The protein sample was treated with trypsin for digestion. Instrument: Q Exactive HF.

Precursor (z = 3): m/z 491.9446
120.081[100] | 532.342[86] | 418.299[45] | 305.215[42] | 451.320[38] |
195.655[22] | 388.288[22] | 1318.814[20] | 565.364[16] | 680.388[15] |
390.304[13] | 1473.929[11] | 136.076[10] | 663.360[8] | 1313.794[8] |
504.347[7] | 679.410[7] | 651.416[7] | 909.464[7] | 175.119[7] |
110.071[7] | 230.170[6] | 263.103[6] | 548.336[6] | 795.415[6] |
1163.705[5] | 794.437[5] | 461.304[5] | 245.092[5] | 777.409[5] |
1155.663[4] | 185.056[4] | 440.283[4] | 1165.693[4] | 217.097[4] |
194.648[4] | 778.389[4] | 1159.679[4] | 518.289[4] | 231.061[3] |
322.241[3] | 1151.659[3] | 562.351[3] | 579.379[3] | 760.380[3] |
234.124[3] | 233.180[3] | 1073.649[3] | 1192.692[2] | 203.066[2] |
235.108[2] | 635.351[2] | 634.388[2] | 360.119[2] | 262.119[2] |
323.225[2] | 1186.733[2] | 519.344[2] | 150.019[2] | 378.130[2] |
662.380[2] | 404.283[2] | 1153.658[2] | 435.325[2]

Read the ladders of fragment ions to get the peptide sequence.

For precursor m/z 491.9446 and charge 3+: neutral mass 1472.812 Da.

y series | from C-terminus | start H2O + H+ (19.018):
y1 451.320: +432.302 = K(+304.21)
y2 565.364: +114.044 = N
y3 680.388: +115.024 = D
y4 795.415: +115.027 = D
The gap from the last y ion to the whole peptide (MH+) is 678.40, which corresponds to a gap that this step does not resolve

b series, reading in from the N-terminus, initial value a proton (1.007):
b1 418.299: +417.292 = L/I with the terminal +304.21
b2 532.342: +114.043 = N
b3 679.410: +147.068 = F
b4 794.437: +115.027 = D
b5 909.464: +115.027 = D
End of the b ladder to MH+ - H2O: 546.34 = a mass that would fit K(+304.21) + N

We match the spectrum to (+304.21)-INFDDNK(+304.21), calculated mass 1472.812 Da. The steps do not tell L from I, so the letters chosen there are not shown by the ladders.

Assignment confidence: very high
Labelled peaks:
m/z 451.320: y1
m/z 565.364: y2
m/z 680.388: y3
m/z 795.415: y4
m/z 418.299: b1
m/z 532.342: b2
m/z 679.410: b3
m/z 794.437: b4
m/z 909.464: b5
m/z 548.336: y2-NH3
m/z 663.360: y3-NH3
m/z 778.389: y4-NH3
m/z 662.380: b3-NH3
m/z 777.409: b4-NH3
m/z 390.304: a1
m/z 504.347: a2
m/z 651.416: a3
m/z 203.066: DD-CO internal
m/z 231.061: DD internal
m/z 234.124: NF-CO internal
m/z 235.108: FD-CO internal
m/z 262.119: NF internal
m/z 263.103: FD internal
m/z 378.130: FDD internal
m/z 120.081: imm F
m/z 305.215: intact tag